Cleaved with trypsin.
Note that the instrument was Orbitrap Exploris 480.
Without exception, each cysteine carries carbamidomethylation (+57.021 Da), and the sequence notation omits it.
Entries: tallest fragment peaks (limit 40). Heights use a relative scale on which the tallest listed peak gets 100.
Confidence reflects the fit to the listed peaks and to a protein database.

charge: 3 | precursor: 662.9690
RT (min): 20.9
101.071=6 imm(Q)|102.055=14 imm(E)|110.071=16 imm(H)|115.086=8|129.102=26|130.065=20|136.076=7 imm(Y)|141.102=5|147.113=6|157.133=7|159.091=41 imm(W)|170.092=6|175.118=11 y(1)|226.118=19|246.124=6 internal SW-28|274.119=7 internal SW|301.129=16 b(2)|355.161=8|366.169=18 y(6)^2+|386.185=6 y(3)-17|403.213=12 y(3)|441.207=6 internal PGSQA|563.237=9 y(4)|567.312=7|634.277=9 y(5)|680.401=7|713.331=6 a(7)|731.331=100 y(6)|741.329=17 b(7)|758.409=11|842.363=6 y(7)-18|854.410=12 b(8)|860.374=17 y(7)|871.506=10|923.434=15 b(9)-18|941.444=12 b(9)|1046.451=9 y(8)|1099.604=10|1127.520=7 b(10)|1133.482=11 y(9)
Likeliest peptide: YHPGSQALSWEPACPMR (99%)
Modifications: only the fixed ones
Elemental formula: C87H127N25O25S2
Matched intensity: 73%
Bonds covered: 10 of 16
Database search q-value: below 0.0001
Neutral mass: 1985.885 Da